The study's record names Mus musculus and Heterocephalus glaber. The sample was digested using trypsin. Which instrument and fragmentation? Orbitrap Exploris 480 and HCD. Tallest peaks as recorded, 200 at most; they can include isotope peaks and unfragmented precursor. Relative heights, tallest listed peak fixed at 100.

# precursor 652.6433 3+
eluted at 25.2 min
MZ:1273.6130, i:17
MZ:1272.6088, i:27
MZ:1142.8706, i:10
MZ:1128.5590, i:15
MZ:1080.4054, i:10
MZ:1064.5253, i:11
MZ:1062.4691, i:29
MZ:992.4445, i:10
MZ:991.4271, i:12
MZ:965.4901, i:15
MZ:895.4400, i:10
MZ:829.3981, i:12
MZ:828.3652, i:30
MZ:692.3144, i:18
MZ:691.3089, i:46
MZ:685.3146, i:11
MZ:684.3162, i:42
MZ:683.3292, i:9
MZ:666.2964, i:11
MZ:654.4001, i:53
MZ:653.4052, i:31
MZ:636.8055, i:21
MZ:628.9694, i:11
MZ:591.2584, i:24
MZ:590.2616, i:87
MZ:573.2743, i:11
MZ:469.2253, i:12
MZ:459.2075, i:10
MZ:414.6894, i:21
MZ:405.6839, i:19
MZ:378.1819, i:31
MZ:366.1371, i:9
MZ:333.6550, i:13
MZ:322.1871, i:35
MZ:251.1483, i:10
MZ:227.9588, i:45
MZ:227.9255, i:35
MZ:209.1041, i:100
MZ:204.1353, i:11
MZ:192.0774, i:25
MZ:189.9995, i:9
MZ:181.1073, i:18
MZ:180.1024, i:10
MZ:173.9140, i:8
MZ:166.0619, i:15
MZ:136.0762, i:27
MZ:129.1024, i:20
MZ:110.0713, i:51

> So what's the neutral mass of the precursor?
It comes to 1954.908 Da, via (m/z − 1.00728) × 3.

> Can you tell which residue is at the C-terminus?
K, that is, lysine.

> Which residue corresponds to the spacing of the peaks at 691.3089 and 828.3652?
The separation is 137.0563, consistent with histidine (H) at residue mass 137.0589.

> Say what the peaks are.
110.0713,H immonium
129.1024,y1-18
136.0762,Y immonium
181.1073,a2
204.1353,y2
209.1041,b2
322.1871,b3
333.6550,b6-18^2
378.1819,y3
405.6839,y7-18^2
414.6894,y7^2
469.2253,b4
590.2616,y5
636.8055,y11^2
666.2964,b6-18
684.3162,b6
685.3146,b6 iso1
691.3089,y6
692.3144,y6 iso1
828.3652,y7
965.4901,b9
991.4271,y8
1062.4691,y9
1128.5590,b10
1272.6088,y11
1273.6130,y11 iso1

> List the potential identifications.
AHLM(ox)SQPLAYHTPDC(pam)GK - very likely

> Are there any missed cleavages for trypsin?
Zero.

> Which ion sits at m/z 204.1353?
Ion: y2. m/z: 204.1353. Corresponds to the last 2 residues (GK), charge 1+.